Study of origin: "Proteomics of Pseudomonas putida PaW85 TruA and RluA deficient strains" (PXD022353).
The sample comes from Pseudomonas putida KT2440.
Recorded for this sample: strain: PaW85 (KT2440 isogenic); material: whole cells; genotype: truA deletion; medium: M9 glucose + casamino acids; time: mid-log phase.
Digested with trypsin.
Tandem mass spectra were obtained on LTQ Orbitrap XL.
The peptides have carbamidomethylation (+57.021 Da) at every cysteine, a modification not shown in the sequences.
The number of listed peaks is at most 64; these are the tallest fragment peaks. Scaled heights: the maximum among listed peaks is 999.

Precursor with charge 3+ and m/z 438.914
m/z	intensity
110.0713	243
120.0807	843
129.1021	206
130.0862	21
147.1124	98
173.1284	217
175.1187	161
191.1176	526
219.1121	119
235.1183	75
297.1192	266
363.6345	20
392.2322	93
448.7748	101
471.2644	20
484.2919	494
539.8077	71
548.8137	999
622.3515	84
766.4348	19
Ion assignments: 175.12 y1, 471.26 y4, 392.23 y7++, 448.77 y8++, 484.29 y9++, 548.81 y10++, 622.35 y11++, 219.11 b2, 766.43 y7-NH3, 539.81 y10-H2O++, 191.12 a2, 120.08 immonium F
Peptide matches:
  AFEALGVRPAQR: confident, 99%
Mods: none
Molecular formula: C58H95N19O16
Explained intensity: 76%
Protein: Aminopyrimidine aminohydrolase (pet, Q88I17)
Residues: 91-102